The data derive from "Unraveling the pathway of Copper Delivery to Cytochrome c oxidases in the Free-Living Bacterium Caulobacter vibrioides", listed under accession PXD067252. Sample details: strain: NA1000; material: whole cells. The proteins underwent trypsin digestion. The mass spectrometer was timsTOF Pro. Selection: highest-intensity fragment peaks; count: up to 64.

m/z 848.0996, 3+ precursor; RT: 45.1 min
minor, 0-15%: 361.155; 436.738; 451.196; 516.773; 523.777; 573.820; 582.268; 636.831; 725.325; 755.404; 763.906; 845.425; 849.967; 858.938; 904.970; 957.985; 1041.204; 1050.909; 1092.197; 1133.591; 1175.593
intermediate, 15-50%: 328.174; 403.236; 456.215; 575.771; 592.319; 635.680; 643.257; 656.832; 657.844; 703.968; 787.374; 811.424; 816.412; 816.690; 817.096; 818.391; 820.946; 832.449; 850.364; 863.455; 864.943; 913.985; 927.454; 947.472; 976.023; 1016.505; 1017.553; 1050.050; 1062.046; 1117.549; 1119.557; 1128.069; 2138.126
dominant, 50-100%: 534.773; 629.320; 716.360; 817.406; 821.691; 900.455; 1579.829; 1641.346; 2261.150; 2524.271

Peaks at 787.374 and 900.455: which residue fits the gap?
The gap comes to 113.081. The residue that fits is leucine or isoleucine (L/I), residue mass 113.084.

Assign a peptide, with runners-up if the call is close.
RDPAFAEIPALMLTAQTSPEDIR
Certainty: very strong

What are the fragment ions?
403.236 → y3
534.773 → b10++
629.320 → y5
656.832 → b12++
716.360 → y6
755.404 → b14-NH3++
763.906 → b14++
787.374 → b7
817.406 → y7
863.455 → b16++
900.455 → b8
904.970 → b17-H2O++
913.985 → b17++
927.454 → y8-H2O
1016.505 → y9
1062.046 → b20-NH3++
1117.549 → y10
1119.557 → b21-NH3++
1128.069 → b21++
1175.593 → b22-H2O++
1579.829 → b15-H2O

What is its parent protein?
Two-component receiver domain protein (CCNA_00625, A0A0H3C5W1), residues 71 to 93.

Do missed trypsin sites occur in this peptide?
After R1; 1 in total.

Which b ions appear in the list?
b7, b8, b10, b12, b14, b16, b17 and b21.